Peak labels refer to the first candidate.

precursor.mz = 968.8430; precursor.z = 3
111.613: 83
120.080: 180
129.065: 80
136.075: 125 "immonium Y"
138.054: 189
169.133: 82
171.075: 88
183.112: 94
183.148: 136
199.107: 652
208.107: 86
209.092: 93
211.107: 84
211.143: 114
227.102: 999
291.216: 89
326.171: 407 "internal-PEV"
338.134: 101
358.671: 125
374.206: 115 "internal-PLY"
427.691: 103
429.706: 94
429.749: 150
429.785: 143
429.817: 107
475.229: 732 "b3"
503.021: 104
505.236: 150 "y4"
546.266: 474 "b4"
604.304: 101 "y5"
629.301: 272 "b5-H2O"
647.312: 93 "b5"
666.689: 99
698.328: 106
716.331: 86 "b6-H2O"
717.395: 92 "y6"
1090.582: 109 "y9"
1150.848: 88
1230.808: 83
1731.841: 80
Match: [iTRAQ4plex]-SQDATSSSAAQPEVIVVPLYLVNTDR
Conf.: 90%
Mass error: +2.5 ppm
Cleavages seen: 7 of 25
Observed mass: 2903.507 Da
Order not fixed by the main ion series: S1-D3, S6-V17, P18-Y20, N23-R26

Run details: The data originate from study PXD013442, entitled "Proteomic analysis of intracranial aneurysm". The material is from Homo sapiens. Sample conditions: material: brain vessel tissue; groups in itraq mix: control and three intracranial aneurysm subgroups (pooled). The proteins had been digested by trypsin. Tandem mass spectra were obtained on LTQ Orbitrap by means of HCD fragmentation.